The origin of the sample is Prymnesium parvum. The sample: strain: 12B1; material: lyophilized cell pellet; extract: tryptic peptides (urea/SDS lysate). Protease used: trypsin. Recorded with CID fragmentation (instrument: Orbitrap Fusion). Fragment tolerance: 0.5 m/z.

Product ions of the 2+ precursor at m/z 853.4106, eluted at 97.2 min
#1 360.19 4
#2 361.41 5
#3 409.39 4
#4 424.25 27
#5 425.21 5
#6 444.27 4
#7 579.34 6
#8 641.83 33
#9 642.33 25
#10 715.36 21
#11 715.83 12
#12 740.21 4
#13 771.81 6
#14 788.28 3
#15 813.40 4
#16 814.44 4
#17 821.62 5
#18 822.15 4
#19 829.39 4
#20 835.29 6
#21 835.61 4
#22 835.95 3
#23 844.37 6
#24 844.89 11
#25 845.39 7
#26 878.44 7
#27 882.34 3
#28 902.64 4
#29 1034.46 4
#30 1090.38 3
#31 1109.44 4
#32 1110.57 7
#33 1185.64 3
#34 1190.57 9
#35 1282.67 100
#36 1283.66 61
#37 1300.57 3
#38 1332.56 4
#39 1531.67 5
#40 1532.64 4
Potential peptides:
1) LYM[Oxidation]PPWNEEELIR (confidence 99%)
Modifications: oxidation on M3
Elemental formula: C78H116N18O23S
Theoretical neutral mass: 1704.8181 Da
Precursor neutral mass: 1704.807 Da
Stretches of unproven order: L1-Y2, P5-W6, N7-I12
Fragment matches: {"902.64": "y7", "1185.64": "y9 +PW", "1282.67": "y10 +P", "641.83": "y10++", "715.36": "y11++ +M[Oxidation]", "424.25": "b3 +LYM[Oxidation]", "1531.67": "b12", "844.37": "precursor-H2O++", "425.21": "b3 isotope", "1283.66": "y10 isotope", "1532.64": "b12 isotope"}